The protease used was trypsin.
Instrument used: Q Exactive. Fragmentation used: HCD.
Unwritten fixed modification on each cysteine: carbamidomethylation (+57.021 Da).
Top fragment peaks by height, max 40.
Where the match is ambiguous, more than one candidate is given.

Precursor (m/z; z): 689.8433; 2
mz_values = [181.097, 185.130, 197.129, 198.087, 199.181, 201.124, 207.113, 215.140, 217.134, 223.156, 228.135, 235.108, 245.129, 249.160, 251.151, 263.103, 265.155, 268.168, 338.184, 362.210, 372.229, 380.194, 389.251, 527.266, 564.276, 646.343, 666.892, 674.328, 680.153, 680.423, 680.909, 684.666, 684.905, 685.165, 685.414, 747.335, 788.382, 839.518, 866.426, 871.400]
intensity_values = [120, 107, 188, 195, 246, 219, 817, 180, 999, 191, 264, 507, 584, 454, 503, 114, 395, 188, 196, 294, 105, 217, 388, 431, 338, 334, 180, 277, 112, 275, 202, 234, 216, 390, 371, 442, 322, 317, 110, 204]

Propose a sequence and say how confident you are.
HLEFFNTQPFV
Probability correct: 99%
Lower-ranked matches: none

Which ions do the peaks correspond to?
223.156 a2, 251.151 b2, 265.155 y2, 362.210 y3, 380.194 b3, 527.266 b4, 674.328 b5, 788.382 b6, 871.400 b7-18

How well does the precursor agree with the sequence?
The calculated m/z comes out at 689.8431, for an error of +0.2 ppm.